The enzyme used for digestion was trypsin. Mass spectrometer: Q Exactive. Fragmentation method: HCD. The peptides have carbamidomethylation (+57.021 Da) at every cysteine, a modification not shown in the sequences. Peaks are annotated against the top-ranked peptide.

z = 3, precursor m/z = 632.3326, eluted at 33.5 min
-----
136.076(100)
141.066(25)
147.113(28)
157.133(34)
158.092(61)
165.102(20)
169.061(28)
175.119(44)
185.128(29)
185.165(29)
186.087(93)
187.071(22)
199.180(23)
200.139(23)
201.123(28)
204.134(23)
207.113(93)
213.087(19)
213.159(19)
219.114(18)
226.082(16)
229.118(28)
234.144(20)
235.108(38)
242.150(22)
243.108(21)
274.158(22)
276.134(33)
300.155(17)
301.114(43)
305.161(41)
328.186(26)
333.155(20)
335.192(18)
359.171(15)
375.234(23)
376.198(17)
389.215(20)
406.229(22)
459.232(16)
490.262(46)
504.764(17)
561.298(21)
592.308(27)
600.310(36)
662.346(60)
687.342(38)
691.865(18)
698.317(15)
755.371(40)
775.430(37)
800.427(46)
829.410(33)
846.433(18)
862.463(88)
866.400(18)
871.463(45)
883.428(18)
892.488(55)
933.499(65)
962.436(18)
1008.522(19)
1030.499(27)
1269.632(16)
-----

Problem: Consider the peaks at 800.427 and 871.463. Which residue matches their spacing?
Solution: A gap of 71.036 fits alanine (A), residue mass 71.037.

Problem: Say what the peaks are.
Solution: 158.092 (a2), 169.061 (b2-17), 175.119 (y1), 186.087 (b2), 300.155 (ADI internal), 301.114 (b3), 328.186 (DIV internal), 504.764 (y9(2+)), 600.310 (y5), 687.342 (y6), 691.865 (y12(2+)), 800.427 (y7), 871.463 (y8), 1008.522 (y9), 1269.632 (y11)

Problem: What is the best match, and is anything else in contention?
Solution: NADIVIFNHALSPAQER, secure
Apparently also in the isolation window: AGGFASLTADSLR (2+), giving 333.155 (b4), 375.234 (y3), 490.262 (y4), 561.298 (y5), 662.346 (y6), 775.430 (y7), 862.463 (y8), 933.499 (y9)